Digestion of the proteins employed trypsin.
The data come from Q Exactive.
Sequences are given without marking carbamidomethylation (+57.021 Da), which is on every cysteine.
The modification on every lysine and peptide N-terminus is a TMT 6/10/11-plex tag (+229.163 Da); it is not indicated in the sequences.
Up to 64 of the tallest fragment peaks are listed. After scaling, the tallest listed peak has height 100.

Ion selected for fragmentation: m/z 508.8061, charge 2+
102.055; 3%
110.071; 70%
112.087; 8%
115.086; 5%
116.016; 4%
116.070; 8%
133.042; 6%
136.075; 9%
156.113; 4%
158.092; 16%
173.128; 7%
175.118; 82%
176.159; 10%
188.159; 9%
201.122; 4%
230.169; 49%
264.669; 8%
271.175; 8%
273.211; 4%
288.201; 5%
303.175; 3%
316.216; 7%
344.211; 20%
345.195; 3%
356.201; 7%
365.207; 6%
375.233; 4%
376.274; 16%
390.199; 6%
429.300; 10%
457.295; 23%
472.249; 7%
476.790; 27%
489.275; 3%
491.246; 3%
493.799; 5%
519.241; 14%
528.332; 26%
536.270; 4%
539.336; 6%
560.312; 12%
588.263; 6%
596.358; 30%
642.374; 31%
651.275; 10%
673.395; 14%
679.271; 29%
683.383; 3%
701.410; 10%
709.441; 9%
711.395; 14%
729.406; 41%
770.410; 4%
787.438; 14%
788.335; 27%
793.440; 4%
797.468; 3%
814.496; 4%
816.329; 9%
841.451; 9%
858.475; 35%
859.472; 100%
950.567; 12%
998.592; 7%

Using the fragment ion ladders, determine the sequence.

The precursor sits at m/z 508.8061 with charge 2+, so the neutral mass is 1015.598 Da.

Start at 19.018 (water plus a proton) and follow the y series from the C-terminus:
y1 175.118: +156.100 = R
y2 288.201: +113.083 = L/I
y3 375.233: +87.032 = S
y4 489.275: +114.042 = N
y5 560.312: +71.037 = A
y6 673.395: +113.083 = L/I
Final y -> MH+: 343.21 = N with the terminal +229.16

b ladder, starting at 1.007 for a proton, read from the N-terminus:
b1 344.211: +343.204 = N with the terminal +229.16
b2 457.295: +113.084 = L/I
b3 528.332: +71.037 = A
b4 642.374: +114.042 = N
b5 729.406: +87.032 = S
From the final b ion to the whole peptide (MH+ minus water): 269.19 = a gap that may be L/I + R (this step gives no order)

The assignment is NIANSIR, and calculation gives its mass as 1015.598 Da. Telling L from I takes more than these masses.

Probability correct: 99%
Annotated peaks: Imm-R-NH3 (112.087) | y1-NH3+ (158.092) | y1+ (175.118) | whole tag (230.169) | y2-NH3+ (271.175) | y2+ (288.201) | a1+ (316.216) | b1+ (344.211) | y3+ (375.233) | a2+ (429.300) | b2+ (457.295) | y4-NH3+ (472.249) | y4+ (489.275) | b3+ (528.332) | y5+ (560.312) | b4+ (642.374) | y6+ (673.395) | a5+ (701.410) | b5-H2O+ (711.395) | b5+ (729.406)